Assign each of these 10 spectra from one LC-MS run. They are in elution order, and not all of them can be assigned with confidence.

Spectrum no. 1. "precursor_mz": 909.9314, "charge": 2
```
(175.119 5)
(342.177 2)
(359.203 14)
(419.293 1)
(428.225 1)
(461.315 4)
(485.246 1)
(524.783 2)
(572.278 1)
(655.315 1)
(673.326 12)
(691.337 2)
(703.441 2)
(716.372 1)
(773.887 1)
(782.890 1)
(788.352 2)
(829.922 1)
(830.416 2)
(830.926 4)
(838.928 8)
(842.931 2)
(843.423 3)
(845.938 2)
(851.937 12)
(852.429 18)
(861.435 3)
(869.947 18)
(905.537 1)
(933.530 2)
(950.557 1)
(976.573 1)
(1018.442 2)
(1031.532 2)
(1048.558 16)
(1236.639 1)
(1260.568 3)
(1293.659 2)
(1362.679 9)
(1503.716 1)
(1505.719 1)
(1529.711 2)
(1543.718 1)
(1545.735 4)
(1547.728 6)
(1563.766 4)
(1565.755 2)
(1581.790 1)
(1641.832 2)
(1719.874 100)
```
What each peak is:
175.119: y1 +R
359.203: y3 +PS
461.315: b1 +(tmtpro)-R
703.441: b3 +LE
933.530: b5 +TE
1048.558: b6 +D
524.783: b6++
1236.639: b8 +TS
1293.659: b9 +G
342.177: y3-NH3
428.225: y4-H3PO4
485.246: y5-H3PO4
572.278: y6-H3PO4
673.326: y7-H3PO4
788.352: y8-H3PO4
1018.442: y10-H3PO4
1260.568: y12-H3PO4
1031.532: b6-NH3
1362.679: b10-H3PO4
773.887: b12-H3PO4++
905.537: a5
Candidate: (tmtpro)-RLETEDTSGS(ph)PSR
Conf.: 0.99

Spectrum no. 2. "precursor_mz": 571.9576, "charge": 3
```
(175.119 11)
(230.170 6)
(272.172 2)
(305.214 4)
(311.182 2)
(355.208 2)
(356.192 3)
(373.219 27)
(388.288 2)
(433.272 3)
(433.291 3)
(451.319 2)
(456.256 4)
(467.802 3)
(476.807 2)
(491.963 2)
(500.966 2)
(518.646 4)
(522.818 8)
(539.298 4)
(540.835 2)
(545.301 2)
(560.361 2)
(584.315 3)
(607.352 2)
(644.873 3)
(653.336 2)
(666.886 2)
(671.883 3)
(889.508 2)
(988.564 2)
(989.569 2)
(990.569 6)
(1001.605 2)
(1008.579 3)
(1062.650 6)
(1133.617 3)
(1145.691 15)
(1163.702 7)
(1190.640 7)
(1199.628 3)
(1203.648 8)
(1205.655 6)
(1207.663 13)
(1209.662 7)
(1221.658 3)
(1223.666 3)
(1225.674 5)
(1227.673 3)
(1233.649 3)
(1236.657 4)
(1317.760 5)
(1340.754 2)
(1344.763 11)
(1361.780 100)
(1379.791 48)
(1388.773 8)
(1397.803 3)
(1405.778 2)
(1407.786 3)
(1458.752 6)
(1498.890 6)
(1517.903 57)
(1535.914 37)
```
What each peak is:
175.119: y1 +R
373.219: y3 +PT
433.272: b1 +(tmtpro)-Q
433.291: b2++ +K(tmtpro)
355.208: y3-H2O
356.192: y3-NH3
456.256: y4-H3PO4
584.315: y5-H3PO4
467.802: b3-H3PO4++
1062.650: b4-H3PO4
539.298: prec-H3PO4+++
305.214: tag ion
Candidate: (tmtpro)-QK(tmtpro)S(ph)QT(ph)PTR
Conf.: 0.90

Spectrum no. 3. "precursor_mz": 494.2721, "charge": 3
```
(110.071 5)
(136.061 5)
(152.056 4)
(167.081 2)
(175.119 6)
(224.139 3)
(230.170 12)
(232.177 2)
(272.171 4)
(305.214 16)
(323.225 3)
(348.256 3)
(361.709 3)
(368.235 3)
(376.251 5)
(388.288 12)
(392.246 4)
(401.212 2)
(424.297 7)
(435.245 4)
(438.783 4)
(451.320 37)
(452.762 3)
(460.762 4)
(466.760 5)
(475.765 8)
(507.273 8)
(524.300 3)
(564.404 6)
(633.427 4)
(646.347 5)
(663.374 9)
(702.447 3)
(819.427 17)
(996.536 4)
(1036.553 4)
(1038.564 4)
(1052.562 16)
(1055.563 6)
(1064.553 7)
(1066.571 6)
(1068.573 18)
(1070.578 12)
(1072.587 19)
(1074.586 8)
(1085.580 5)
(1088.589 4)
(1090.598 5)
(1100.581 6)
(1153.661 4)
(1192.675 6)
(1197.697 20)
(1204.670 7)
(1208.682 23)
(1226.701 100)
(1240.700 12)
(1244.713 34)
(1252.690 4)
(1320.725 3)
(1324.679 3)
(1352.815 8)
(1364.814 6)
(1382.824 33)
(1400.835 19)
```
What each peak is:
451.320: y1 +K(tmtpro)
564.404: y2 +L
392.246: b1 +(tmtpro)-S
507.273: b2 +D
663.374: b3 +R
633.427: y3-H3PO4
401.212: y4-NH3++
438.783: y5-H3PO4++
646.347: b3-NH3
819.427: b5-H3PO4
466.760: b6-H3PO4++
305.214: tag ion
Candidate: (tmtpro)-SDRSS(ph)LK(tmtpro)
Conf.: 0.75
Other candidates: (tmtpro)-SDRS(ph)SLK(tmtpro) - 0.25

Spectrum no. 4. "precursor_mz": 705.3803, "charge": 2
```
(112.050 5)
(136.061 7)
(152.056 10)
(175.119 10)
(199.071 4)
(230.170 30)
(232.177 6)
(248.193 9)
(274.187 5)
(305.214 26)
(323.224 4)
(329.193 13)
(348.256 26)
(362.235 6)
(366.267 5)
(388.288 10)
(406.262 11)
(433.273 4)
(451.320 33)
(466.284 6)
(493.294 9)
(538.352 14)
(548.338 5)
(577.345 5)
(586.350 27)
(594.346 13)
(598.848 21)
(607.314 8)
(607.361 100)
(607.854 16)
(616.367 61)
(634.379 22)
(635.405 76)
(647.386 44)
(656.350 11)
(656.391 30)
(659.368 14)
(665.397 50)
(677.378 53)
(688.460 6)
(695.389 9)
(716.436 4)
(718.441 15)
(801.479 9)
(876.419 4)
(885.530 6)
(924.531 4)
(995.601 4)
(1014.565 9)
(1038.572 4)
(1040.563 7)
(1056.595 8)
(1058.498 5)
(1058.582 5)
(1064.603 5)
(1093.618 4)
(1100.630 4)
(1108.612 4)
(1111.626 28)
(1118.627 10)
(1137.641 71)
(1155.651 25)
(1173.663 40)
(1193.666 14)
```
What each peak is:
451.320: y1 +K(tmtpro)
538.352: y2 +S
635.405: y3 +P
406.262: b1 +(tmtpro)-T
493.294: b2 +S
594.346: b3 +T
718.441: y4-H3PO4
677.378: b4-H3PO4
656.391: prec-H3PO4++
305.214: tag ion
Candidate: (tmtpro)-TSTT(ph)PSK(tmtpro)
Conf.: 0.99

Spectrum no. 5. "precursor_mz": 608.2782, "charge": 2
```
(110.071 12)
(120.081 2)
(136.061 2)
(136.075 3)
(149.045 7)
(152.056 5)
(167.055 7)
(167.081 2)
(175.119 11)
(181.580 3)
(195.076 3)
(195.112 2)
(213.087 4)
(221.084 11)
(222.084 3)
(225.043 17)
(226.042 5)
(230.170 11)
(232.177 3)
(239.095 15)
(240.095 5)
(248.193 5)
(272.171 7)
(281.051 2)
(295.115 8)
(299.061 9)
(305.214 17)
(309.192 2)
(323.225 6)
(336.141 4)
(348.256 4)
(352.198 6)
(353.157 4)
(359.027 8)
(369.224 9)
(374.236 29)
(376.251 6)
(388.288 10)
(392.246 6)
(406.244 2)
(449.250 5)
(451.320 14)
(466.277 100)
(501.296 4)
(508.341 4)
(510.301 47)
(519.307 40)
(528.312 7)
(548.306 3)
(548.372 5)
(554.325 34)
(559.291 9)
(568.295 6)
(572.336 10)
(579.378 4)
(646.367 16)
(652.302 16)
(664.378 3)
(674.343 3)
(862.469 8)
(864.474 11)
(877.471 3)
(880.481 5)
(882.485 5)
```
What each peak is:
175.119: y1 +R
272.171: y2 +P
369.224: y3 +P
466.277: y4 +P
352.198: y3-NH3
449.250: y4-NH3
646.367: y6-H3PO4
652.302: b3-H3PO4
559.291: prec-H3PO4++
305.214: tag ion
Candidate: (tmtpro)-S(ph)PT(ph)PPPR
Conf.: 0.99

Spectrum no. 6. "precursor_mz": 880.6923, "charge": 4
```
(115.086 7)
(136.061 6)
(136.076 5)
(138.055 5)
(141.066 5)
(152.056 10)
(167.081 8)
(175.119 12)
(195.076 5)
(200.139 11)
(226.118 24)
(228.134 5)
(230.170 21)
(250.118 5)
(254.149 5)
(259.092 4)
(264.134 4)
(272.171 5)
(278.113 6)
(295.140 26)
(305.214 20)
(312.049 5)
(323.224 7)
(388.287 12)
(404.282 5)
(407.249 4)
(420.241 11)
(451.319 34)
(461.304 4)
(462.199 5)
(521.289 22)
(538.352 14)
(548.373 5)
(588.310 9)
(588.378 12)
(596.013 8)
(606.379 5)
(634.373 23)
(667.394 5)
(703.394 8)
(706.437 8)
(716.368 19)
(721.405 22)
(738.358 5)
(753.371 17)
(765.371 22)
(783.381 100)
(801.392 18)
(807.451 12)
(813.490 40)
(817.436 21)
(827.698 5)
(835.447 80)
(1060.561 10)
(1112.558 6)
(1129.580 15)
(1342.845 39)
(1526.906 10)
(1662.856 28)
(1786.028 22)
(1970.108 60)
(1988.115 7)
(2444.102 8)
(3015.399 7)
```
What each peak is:
451.319: y1 +K(tmtpro)
588.378: y2 +H
813.490: y4 +PQ
407.249: y4++
1342.845: y6 +PK(tmtpro)
420.241: b1 +(tmtpro)-D
521.289: b2 +T
634.373: b3 +L
721.405: b4 +S
835.447: b5 +N
1060.561: b7 +PQ
706.437: y7-H3PO4++
1786.028: y10-H3PO4
1970.108: y12-H3PO4
703.394: b4-H2O
817.436: b5-H2O
1129.580: b8-H3PO4
606.379: a3
807.451: a5
226.118: PQ internal
250.118: YN-CO internal
278.113: YN internal
462.199: SPYN internal
136.076: Y immonium
305.214: tag ion
Candidate: (tmtpro)-DTLSNPQS(ph)PQPSPYNS(ph)PK(tmtpro)PQHK(tmtpro)
Conf.: 0.85
Other candidates: (tmtpro)-DTLSNPQSPQPS(ph)PYNS(ph)PK(tmtpro)PQHK(tmtpro) - 0.10

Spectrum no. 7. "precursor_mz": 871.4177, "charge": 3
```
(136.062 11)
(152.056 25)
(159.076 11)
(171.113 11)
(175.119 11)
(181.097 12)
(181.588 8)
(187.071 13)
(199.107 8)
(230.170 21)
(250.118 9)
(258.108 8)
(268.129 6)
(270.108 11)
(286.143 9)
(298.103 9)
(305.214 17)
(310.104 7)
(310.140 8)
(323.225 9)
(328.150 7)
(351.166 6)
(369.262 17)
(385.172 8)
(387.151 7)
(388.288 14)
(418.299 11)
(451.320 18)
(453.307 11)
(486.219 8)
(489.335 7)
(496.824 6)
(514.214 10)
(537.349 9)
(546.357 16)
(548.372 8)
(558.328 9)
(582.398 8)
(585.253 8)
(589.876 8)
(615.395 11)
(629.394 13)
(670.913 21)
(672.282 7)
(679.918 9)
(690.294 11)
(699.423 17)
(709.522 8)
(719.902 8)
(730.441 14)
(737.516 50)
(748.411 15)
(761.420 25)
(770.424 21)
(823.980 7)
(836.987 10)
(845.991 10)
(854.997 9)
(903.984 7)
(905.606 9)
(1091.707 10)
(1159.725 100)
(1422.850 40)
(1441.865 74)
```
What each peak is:
690.294: y7
737.516: b1 +(tmtpro)-K(tmtpro)
369.262: b1++
905.606: b3 +PA
453.307: b3++
496.824: b4++ +S
1091.707: b5 +V
546.357: b5++
159.076: y2-H2O
672.282: y7-H2O
537.349: b5-H2O++
629.394: b7-H3PO4++
679.918: b8-H3PO4++
719.902: b8-H2O++
730.441: b9-H3PO4++
770.424: b9-H2O++
709.522: a1
258.108: GEA internal
310.140: PTE-H2O internal
328.150: PTE internal
385.172: PTEG internal
387.151: EGEA internal
514.214: PTEGE internal
585.253: PTEGEA internal
305.214: tag ion
Candidate: (tmtpro)-K(tmtpro)PASVS(ph)PTTPTS(ph)PTEGEAS
Conf.: 0.45
Other candidates: (tmtpro)-K(tmtpro)PASVS(ph)PTT(ph)PTSPTEGEAS - 0.25; (tmtpro)-K(tmtpro)PASVS(ph)PTTPT(ph)SPTEGEAS - 0.05

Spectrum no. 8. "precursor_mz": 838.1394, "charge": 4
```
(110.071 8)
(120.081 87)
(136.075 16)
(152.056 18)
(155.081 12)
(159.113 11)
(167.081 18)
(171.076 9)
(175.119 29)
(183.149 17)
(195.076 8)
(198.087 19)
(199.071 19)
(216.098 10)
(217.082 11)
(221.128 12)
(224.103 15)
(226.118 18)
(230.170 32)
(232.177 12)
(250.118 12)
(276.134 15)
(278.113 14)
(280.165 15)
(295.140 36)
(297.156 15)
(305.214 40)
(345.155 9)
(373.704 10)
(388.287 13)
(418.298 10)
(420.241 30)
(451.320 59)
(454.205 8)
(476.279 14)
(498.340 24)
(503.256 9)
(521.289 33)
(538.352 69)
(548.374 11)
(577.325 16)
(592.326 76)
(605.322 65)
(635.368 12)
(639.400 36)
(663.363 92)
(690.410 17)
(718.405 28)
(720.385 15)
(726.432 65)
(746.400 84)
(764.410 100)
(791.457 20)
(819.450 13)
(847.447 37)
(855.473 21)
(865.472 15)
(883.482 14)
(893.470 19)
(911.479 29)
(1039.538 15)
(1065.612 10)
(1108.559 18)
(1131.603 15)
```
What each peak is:
451.320: y1 +K(tmtpro)
538.352: y2 +S
639.400: y3 +T
726.432: y4 +S
855.473: y5 +E
1065.612: y7 +PL
420.241: b1 +(tmtpro)-D
521.289: b2 +T
592.326: b3 +A
663.363: b4 +A
764.410: b5 +T
911.479: b6 +F
1039.538: b7 +Q
746.400: b5-H2O
893.470: b6-H2O
1108.559: b8-H2O
635.368: a4
883.482: a6
198.087: QS-H2O internal
199.071: ES-H2O internal
216.098: QS internal
217.082: ES internal
226.118: PQ internal
276.134: FQ internal
297.156: PQA internal
120.081: F immonium
305.214: tag ion
Candidate: (tmtpro)-DTAATFQSVDGS(ph)PQAEQS(ph)PLESTSK(tmtpro)
Conf.: 0.40
Other candidates: (tmtpro)-DTAATFQS(ph)VDGS(ph)PQAEQSPLESTSK(tmtpro) - 0.35; (tmtpro)-DTAATFQS(ph)VDGSPQAEQS(ph)PLESTSK(tmtpro) - 0.20

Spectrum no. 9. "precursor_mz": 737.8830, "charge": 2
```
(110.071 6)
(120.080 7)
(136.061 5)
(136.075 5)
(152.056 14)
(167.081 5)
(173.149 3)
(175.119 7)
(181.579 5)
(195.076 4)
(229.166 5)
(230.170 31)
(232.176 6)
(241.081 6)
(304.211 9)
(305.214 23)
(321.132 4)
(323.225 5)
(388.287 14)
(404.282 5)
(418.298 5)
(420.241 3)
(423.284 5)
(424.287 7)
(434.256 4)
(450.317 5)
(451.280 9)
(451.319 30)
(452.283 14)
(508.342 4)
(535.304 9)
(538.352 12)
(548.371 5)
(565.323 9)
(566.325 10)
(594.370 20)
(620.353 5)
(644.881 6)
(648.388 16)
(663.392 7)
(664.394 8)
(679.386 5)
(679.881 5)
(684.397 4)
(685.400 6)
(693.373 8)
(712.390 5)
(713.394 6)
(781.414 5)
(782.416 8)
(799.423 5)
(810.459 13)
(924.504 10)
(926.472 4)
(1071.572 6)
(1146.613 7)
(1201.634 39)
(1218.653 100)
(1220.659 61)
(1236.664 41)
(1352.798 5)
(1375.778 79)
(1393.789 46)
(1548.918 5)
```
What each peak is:
451.319: y1 +K(tmtpro)
538.352: y2 +S
452.283: b1 +(tmtpro)-F
566.325: b2 +N
713.394: b3 +F
664.394: y4-H3PO4
782.416: b4-H3PO4
926.472: b6-H3PO4
424.287: a1
685.400: a3
120.080: F immonium
305.214: tag ion
Candidate: (tmtpro)-FNFS(ph)GSK(tmtpro)
Conf.: 0.85

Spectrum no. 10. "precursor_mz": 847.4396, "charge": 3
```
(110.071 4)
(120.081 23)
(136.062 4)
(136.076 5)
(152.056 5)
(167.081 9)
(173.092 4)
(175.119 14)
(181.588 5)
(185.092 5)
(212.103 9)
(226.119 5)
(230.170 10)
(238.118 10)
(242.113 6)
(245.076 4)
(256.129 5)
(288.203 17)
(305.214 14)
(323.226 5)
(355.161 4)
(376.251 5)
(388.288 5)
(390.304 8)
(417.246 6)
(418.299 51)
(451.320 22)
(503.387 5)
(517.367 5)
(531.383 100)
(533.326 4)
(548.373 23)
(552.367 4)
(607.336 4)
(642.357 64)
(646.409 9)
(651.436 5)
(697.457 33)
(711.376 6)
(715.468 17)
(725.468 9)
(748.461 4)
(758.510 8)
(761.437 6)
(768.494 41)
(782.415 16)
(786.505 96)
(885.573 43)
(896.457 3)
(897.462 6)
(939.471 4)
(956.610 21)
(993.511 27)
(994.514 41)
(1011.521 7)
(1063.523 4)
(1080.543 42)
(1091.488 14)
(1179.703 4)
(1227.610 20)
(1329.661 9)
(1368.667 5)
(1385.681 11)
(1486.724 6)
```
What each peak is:
175.119: y1 +R
288.203: y2 +I
417.246: y3 +E
642.357: y6 +PGA
1091.488: y10
418.299: b1 +(tmtpro)-L
531.383: b2 +I
715.468: b4 +PS
786.505: b5 +A
885.573: b6 +V
956.610: b7 +A
711.376: y7-H3PO4
782.415: y8-H3PO4
896.457: y9-H3PO4
993.511: y10-H3PO4
1080.543: y11-H3PO4
1227.610: y12-H3PO4
1385.681: y14-H3PO4
1486.724: y15-H3PO4
697.457: b4-H2O
768.494: b5-H2O
390.304: a1
503.387: a2
758.510: a5
167.081: PS-H2O internal
173.092: AT internal
185.092: PS internal
212.103: PN internal
226.119: PGA internal
238.118: PSA-H2O internal
256.129: PSA internal
355.161: PGAE internal
120.081: F immonium
305.214: tag ion
Candidate: (tmtpro)-LIPSAVATGTFSPNAS(ph)PGAEIR
Conf.: 0.99

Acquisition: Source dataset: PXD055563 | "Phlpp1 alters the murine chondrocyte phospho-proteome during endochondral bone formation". Organism of origin: Mus musculus. Experimental condition: material: chondrocytes; extract: phosphopeptide enriched (Fe-NTA); fraction: 09. Cleavage enzyme: trypsin. Recorded on Orbitrap Fusion Lumos.